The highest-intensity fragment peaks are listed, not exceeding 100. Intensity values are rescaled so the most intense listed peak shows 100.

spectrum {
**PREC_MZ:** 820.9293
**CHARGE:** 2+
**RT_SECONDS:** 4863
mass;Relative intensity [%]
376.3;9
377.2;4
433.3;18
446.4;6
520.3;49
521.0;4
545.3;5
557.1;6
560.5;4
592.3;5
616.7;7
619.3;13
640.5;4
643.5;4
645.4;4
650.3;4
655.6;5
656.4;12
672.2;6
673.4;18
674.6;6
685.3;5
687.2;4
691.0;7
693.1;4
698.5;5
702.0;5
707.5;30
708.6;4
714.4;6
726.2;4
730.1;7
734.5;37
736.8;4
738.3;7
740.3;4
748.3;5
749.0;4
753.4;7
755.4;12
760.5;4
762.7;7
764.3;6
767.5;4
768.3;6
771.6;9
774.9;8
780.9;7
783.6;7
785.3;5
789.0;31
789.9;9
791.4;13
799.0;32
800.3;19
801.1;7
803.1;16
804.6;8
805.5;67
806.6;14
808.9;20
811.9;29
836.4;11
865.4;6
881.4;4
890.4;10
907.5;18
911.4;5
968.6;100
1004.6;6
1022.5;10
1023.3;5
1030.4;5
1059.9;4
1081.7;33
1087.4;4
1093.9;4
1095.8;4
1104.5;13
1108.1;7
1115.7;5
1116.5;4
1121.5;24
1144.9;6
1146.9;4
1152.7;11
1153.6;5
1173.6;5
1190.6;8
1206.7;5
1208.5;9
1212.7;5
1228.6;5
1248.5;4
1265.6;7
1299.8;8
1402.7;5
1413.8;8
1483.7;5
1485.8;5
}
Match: VQNM[Oxidation]ALYADVSGK[TMT6plex] (99%)
Mods: oxidation on M4 and a TMT 6/10/11-plex tag on K13; Elemental formula: C68[13C]4H118N17[15N]O23S; Mass error: -0.1 ppm; Explained intensity: 55%; Bonds covered: 12 of 12; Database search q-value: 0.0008; Source protein: Translocon-associated protein subunit delta (Ssr4, Q62186); Order taken from the database: none
What each peak is: 376.3 = y1; 433.3 = y2; 520.3 = y3; 619.3 = y4; 734.5 = y5; 805.5 = y6; 968.6 = y7; 1081.7 = y8; 1152.7 = y9; 1299.8 = y10; 1413.8 = y11; 707.5 = y11^2; 771.6 = y12^2; 673.4 = b6; 836.4 = b7; 907.5 = b8; 1022.5 = b9; 1121.5 = b10; 1208.5 = b11; 1265.6 = b12; 656.4 = b6-17; 890.4 = b8-17; 1004.6 = b9-18; 1104.5 = b10-17; 1190.6 = b11-18; 645.4 = a6; 811.9 = prec-18^2; 806.6 = y6 iso1; 1153.6 = y9 iso1

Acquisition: Organism: Mus musculus. Sample conditions: strain: NIH3T3; material: cell lysate; extract: biotinylated 20(S)-hydroxycholesterol probe pulldown; method: TMT6plex labelling, real-time search. Proteolytic enzyme: trypsin. Ion dissociation was performed by CID. MS2 resolution: low (0.5 m/z tolerance).